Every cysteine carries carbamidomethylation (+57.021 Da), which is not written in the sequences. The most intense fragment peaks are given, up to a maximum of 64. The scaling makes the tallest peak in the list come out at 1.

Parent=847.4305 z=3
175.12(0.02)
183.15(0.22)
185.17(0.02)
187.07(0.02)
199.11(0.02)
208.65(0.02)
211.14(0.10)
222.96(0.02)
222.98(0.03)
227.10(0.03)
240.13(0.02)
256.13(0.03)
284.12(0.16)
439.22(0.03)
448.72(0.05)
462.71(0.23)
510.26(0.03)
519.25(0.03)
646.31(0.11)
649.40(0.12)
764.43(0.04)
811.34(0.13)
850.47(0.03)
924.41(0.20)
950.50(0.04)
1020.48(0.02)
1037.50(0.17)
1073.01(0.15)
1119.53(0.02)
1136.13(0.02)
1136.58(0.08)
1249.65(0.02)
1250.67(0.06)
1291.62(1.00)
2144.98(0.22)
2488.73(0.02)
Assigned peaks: 175.12 [y1 +R], 649.40 [y5], 764.43 [y6 +D], 950.50 [y8 +AD], 1291.62 [y11 +PED], 646.31 [y11++], 811.34 [b8], 924.41 [b9 +L], 462.71 [b9++], 1037.50 [b10 +L], 519.25 [b10++], 1136.58 [b11 +V], 1249.65 [b12 +I], 1020.48 [b10-NH3], 183.15 [IP-CO internal], 187.07 [DA internal], 211.14 [IP internal]
Peptide call: QSDHSANALLVIPEDADDLFTLR
How sure: 90%
Modifications: none
Formula: C110H174N30O39
Precursor mass error: +5.6 ppm
Backbone bonds with an ion: 9 of 22
Source protein: Protein pelota homolog (pelA, A0A060HN38)
Residues: 38-60
Taxon: Nitrososphaera viennensis

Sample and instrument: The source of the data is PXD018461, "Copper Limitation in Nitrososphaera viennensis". The sample material stems from Nitrososphaera viennensis EN76. Digestion of the proteins employed trypsin. Spectrometer: Q Exactive Plus. Fragment peaks have been charge-reduced to 1+ wherever their charge could be determined.